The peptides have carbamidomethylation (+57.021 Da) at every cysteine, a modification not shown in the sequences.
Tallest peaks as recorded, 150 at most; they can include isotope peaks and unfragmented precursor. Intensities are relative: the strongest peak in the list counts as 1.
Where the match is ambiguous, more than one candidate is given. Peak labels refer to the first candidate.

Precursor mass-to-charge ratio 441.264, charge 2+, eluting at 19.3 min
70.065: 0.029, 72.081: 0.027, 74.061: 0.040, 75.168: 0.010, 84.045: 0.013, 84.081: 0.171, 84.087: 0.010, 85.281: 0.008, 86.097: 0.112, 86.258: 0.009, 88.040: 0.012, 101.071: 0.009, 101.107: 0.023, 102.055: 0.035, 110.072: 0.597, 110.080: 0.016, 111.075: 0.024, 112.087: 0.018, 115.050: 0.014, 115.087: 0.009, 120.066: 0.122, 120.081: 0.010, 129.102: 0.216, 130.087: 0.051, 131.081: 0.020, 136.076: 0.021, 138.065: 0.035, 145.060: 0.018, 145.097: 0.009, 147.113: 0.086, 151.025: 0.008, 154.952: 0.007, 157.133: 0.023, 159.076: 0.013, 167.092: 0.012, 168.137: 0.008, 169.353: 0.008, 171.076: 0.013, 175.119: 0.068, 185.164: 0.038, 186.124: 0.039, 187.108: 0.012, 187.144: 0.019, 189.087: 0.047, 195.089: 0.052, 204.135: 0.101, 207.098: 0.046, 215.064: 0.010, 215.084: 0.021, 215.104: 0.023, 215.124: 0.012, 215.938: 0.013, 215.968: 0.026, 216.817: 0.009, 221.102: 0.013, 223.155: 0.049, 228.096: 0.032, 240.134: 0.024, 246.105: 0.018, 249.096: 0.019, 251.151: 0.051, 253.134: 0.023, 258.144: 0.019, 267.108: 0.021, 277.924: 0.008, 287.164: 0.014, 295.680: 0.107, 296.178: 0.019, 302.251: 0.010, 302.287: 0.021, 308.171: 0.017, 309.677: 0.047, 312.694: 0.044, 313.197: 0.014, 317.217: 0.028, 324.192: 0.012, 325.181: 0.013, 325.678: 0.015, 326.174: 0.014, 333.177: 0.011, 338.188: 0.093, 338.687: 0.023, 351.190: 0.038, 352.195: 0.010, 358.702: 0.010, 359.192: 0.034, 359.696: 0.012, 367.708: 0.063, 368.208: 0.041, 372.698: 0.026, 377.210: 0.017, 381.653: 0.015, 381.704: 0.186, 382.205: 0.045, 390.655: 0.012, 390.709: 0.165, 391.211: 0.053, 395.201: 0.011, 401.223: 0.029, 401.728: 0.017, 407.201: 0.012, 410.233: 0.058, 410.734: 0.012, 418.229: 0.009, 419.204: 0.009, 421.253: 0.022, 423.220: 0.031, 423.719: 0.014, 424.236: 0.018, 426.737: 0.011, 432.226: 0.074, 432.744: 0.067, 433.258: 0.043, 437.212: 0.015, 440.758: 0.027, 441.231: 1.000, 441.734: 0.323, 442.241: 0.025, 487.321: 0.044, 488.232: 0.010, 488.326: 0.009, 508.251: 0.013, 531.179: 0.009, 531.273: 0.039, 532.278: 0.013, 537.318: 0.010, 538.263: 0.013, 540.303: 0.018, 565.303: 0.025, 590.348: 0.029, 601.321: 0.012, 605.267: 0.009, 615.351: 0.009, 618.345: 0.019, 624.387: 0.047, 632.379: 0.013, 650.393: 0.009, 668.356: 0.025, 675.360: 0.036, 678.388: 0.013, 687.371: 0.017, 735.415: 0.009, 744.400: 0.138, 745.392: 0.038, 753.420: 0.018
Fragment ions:
mz,ion
147.113,y1
204.135,y2
317.217,y3
487.321,y5
624.387,y6
312.694,y6++
753.420,y7
377.210,y7++
258.144,b2
395.201,b3
565.303,b5
678.388,b6
735.415,b7
129.102,y1-H2O
130.087,y1-NH3
186.124,y2-H2O
187.108,y2-NH3
240.134,b2-H2O
101.107,a1
650.393,a6
432.744,prec-NH3++
308.171,int HGI
421.253,int HGIL
437.212,int EHGI
84.045,immonium E-H2O
84.081,immonium K-NH3
86.097,immonium L/I
102.055,immonium E
110.072,immonium H
111.075,immonium H isotope
313.197,y6++ isotope
488.326,y5 isotope
Top hit: KEHGILGK, confident, 99%
Elemental formula: C39H68N12O11 | Share of listed intensity explained: 30% | Species: Ectocarpus siliculosus | Neutral mass: 880.513 Da | Residues the ladder does not order: G4-I5

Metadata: The sample comes from Ectocarpus siliculosus. Proteolysis was carried out with trypsin. Instrument: Q Exactive HF-X; fragmentation: HCD.